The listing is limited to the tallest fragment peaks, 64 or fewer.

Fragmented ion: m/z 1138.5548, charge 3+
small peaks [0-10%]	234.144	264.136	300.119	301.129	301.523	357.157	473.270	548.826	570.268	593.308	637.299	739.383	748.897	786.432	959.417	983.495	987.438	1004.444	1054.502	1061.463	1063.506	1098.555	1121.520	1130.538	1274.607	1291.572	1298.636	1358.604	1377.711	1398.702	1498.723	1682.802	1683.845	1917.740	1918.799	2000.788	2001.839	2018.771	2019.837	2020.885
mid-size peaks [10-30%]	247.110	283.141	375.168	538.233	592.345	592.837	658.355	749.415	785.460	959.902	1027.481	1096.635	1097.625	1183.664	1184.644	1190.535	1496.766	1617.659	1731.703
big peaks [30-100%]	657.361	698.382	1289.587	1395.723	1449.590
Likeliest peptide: [Formyl]-AFQYVETHGEVC[Carbamidomethyl]PANWTPDSPTIKPSPAASK
Probability: 70%
Alternative assignments: anything else (30%)
Observed mass: 3412.643 Da
Peaks accounted for: 234.144 (y2) | 473.270 (y5) | 657.361 (y7) | 785.460 (y8) | 1096.635 (y11) | 548.826 (y11²⁺) | 1183.664 (y12) | 592.345 (y12²⁺) | 1395.723 (y14) | 698.382 (y14²⁺) | 1496.766 (y15) | 748.897 (y15²⁺) | 247.110 (b2) | 375.168 (b3) | 538.233 (b4) | 637.299 (b5) | 1004.444 (b8) | 1061.463 (b9) | 1289.587 (b11) | 1449.590 (b12) | 959.417 (b16²⁺) | 1377.711 (y14-H2O) | 1054.502 (y20-NH3²⁺) | 357.157 (b3-H2O) | 987.438 (b8-NH3) | 2001.839 (b17-NH3) | 283.141 (internal PAN) | 300.119 (internal PDS) | 301.129 (internal NW) | 570.268 (internal PANWT)

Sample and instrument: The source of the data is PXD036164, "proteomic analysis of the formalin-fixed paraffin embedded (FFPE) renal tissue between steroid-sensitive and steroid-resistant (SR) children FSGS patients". Sample from Homo sapiens. Conditions of this sample: material: kidney biopsy, formalin-fixed paraffin-embedded; clinical group: focal segmental glomerulosclerosis (children). Digestion protease: trypsin. Mass spectrometer: Q Exactive HF. Fragmentation method: HCD.